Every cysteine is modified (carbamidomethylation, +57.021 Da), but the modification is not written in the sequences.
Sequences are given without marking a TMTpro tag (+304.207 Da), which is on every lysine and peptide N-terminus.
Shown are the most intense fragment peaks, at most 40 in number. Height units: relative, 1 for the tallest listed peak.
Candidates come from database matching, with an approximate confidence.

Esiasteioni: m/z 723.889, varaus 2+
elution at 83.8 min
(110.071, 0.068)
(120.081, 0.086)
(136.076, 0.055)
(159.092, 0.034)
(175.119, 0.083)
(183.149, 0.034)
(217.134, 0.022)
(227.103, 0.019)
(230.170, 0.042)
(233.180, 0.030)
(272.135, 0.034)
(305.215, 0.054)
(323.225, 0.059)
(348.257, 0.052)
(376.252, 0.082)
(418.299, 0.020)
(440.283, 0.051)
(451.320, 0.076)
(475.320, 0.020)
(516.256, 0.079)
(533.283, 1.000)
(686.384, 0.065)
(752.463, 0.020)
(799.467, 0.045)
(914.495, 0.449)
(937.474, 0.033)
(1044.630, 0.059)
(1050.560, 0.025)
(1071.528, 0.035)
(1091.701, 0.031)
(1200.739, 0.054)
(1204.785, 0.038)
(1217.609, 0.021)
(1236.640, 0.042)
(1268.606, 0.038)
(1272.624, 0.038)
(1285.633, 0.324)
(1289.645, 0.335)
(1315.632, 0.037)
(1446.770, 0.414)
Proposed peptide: AFYLDPFNR
Assignment confidence: high, 98%
Mods: only the fixed ones
Monoisotopic mass: 1445.7628 Da
Intensity explained: 62%
Cleavages seen: 5 of 8
Species: Rattus norvegicus
Residues whose order the peaks leave open: F2-Y3, P6-N8
Peaks accounted for:
(110.071, 0.068) <?>
(120.081, 0.086) <immonium F>
(136.076, 0.055) <immonium Y>
(159.092, 0.034) <?>
(175.119, 0.083) <y(1)>
(183.149, 0.034) <?>
(217.134, 0.022) <?>
(227.103, 0.019) <?>
(230.170, 0.042) <?>
(233.180, 0.030) <?>
(272.135, 0.034) <y(2)-NH3>
(305.215, 0.054) <tag ion>
(323.225, 0.059) <?>
(348.257, 0.052) <a(1)>
(376.252, 0.082) <b(1)>
(418.299, 0.020) <?>
(440.283, 0.051) <?>
(451.320, 0.076) <?>
(475.320, 0.020) <?>
(516.256, 0.079) <y(4)-NH3>
(533.283, 1.000) <y(4)>
(686.384, 0.065) <b(3)>
(752.463, 0.020) <?>
(799.467, 0.045) <b(4)>
(914.495, 0.449) <b(5)>
(937.474, 0.033) <?>
(1044.630, 0.059) <?>
(1050.560, 0.025) <?>
(1071.528, 0.035) <y(8)>
(1091.701, 0.031) <?>
(1200.739, 0.054) <?>
(1204.785, 0.038) <?>
(1217.609, 0.021) <?>
(1236.640, 0.042) <?>
(1268.606, 0.038) <?>
(1272.624, 0.038) <?>
(1285.633, 0.324) <?>
(1289.645, 0.335) <?>
(1315.632, 0.037) <?>
(1446.770, 0.414) <prec>

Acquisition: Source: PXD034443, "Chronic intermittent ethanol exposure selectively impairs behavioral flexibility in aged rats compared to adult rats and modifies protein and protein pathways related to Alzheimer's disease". Species sampled: Rattus norvegicus. Recorded for this sample: material: hippocampus; time: aged (70 weeks old at start); tmt mix: ethanol gavage and water gavage rats; fraction: 13. The proteins underwent trypsin digestion. Spectrometer: Q Exactive HF.